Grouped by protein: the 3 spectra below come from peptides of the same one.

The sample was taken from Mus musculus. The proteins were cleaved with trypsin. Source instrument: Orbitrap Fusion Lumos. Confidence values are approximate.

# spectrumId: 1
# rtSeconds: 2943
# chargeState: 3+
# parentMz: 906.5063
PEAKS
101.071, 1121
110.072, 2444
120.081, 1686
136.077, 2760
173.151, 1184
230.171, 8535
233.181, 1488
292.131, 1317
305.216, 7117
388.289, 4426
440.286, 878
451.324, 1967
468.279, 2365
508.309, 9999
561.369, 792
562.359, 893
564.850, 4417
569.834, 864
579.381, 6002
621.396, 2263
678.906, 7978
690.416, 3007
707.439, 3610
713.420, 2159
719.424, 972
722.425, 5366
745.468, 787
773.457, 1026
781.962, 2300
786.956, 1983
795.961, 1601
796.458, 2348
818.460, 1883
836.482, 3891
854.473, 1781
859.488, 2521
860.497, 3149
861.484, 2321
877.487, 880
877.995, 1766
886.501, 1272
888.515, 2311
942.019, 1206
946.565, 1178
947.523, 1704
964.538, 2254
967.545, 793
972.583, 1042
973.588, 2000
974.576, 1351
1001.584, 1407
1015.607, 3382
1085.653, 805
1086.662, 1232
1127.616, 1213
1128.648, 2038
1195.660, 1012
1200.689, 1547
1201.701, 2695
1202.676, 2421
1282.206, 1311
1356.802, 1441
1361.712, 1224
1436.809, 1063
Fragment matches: y2 (579.38), y3 (707.44), y4 (836.48), y5 (964.54), y6 (1127.62), y8 (1361.71), b1 (468.28), b3 (1015.61), b3^2 (508.31), b4^2 (564.85), b5^2 (621.40), b6 (1356.80), b6^2 (678.91), b7^2 (722.43), b8^2 (795.96), b9^2 (877.49), y2-H2O (561.37), y2-NH3 (562.36), y3-NH3 (690.42), y4-H2O (818.46), y5-NH3 (947.52), b7-H2O^2 (713.42), b8-H2O^2 (786.96), a1 (440.29), internal-YQ (292.13), immonium Q (101.07), immonium F (120.08), immonium Y (136.08), whole tag (305.22), b8^2 13C (796.46), b9^2 13C (878.00)
What it could be:
#1 (+304.21)-YK(+304.21)DIIDSFYQEQK(+304.21)Q (99%)

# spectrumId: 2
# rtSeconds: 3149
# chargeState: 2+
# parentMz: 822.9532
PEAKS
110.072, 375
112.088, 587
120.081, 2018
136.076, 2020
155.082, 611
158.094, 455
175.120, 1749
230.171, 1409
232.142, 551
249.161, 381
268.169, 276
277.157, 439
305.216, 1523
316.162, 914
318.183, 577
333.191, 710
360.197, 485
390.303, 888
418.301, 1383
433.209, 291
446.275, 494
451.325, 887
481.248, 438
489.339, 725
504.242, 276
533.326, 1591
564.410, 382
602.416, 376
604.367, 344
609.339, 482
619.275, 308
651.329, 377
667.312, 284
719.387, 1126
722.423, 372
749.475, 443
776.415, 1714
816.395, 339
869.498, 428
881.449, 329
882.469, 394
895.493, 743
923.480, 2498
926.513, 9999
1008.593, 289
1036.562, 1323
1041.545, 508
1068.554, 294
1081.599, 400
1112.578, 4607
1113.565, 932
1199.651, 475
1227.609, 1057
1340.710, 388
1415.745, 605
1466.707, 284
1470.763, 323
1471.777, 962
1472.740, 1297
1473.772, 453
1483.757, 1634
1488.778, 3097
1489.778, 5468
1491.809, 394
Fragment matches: y1 (175.12), y2 (232.14), y3 (333.19), y4 (446.28), y5 (609.34), y6 (722.42), y7 (869.50), y8 (926.51), y9 (1041.55), y10 (1112.58), y11 (1227.61), b1 (418.30), b2 (533.33), b3 (604.37), b4 (719.39), b5 (776.42), b6 (923.48), b7 (1036.56), y1-NH3 (158.09), y3-NH3 (316.16), a1 (390.30), a6 (895.49), internal-LY-CO (249.16), internal-LY (277.16), internal-GFL (318.18), internal-DGFL (433.21), internal-GFLY (481.25), immonium R-NH3 (112.09), immonium F (120.08), immonium Y (136.08), whole tag (305.22)
What it could be:
#1 (+304.21)-LDADGFLYITGR (99%)

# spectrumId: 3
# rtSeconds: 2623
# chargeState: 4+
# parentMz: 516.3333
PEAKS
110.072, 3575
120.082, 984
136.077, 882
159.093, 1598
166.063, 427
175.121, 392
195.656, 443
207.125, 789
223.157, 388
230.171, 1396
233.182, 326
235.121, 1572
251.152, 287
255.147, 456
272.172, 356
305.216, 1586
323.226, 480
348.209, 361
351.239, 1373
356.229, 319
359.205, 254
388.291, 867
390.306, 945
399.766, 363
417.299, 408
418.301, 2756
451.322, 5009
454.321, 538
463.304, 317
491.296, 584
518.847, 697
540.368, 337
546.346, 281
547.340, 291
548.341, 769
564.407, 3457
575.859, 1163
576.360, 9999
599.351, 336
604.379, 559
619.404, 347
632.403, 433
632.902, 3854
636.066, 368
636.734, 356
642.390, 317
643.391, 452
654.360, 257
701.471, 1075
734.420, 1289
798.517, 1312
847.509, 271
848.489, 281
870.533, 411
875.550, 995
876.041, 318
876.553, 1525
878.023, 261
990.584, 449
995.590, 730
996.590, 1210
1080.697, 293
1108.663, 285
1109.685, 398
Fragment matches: y1 (451.32), y2 (564.41), y3 (701.47), y3^2 (351.24), y4 (798.52), y4^2 (399.77), b1 (418.30), b2 (604.38), b3^2 (518.85), b4^2 (576.36), b5^2 (632.90), a1 (390.31), internal-PH-CO (207.13), internal-HL-CO (223.16), internal-PH (235.12), internal-HL (251.15), internal-K(+304.21)D (548.34), internal-WK(+304.21)D (734.42), internal-WK(+304.21)DL (847.51), immonium H (110.07), immonium W (159.09), whole tag (305.22)
What it could be:
#1 (+304.21)-IWK(+304.21)DLPHLK(+304.21) (99%)

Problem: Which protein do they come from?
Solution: Long-chain-fatty-acid--CoA ligase ACSBG1 (Acsbg1, Q99PU5).

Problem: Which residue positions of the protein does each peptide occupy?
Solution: IWKDLPHLK (219-227), LDADGFLYITGR (551-562), YKDIIDSFYQEQKQ (708-721).

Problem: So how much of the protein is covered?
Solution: 35 out of 721 residues (5%).